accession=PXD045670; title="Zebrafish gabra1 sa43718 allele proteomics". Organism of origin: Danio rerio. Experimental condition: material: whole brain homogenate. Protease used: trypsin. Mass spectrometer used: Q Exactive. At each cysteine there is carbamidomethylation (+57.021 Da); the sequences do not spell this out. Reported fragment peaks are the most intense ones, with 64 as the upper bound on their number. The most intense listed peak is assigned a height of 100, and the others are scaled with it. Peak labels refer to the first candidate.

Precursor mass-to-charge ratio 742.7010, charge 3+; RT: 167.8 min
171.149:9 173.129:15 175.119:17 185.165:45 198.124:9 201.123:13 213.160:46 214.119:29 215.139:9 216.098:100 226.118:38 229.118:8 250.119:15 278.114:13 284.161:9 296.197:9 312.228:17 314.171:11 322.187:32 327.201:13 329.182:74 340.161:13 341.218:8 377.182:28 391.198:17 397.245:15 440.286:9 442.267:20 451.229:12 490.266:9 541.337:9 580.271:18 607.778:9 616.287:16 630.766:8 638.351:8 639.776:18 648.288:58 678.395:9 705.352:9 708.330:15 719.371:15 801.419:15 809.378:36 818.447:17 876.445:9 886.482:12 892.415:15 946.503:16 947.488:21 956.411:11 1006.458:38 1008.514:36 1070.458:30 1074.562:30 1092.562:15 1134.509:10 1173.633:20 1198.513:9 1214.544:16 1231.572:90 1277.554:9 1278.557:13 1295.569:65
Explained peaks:
mz,ion
175.119,y1+
185.165,internal IV-CO
213.160,internal IV
214.119,internal VN
216.098,b2+
226.118,y3++
250.119,internal NY-CO
278.114,internal NY
322.187,y2+
327.201,internal IVN
329.182,b3+
340.161,internal PQN
341.218,internal NLI
377.182,internal VNY
391.198,internal NYL
440.286,internal NLIV
442.267,b4+
451.229,y3+
490.266,internal IVNY
541.337,b5+
580.271,y4+
616.287,y10-CH4SO++
638.351,b6-NH3+
639.776,y10-NH3++
648.288,y10++
708.330,y5+
801.419,b7-NH3+
809.378,y6+
818.447,b7+
892.415,y7-CH4SO+
956.411,y7+
1006.458,y8-CH4SO+
1070.458,y8+
1198.513,y9+
1231.572,y10-CH4SO+
1277.554,y10-H2O+
1278.557,y10-H2O+ isotope
1295.569,y10+
Peptide: TNLIVNYLPQNM[Oxidation]TQEEFR
Confidence in the match: secure
Modifications: oxidation on M12
Error: +1.1 ppm
Intensity explained: 74%
Bonds covered: 15 of 17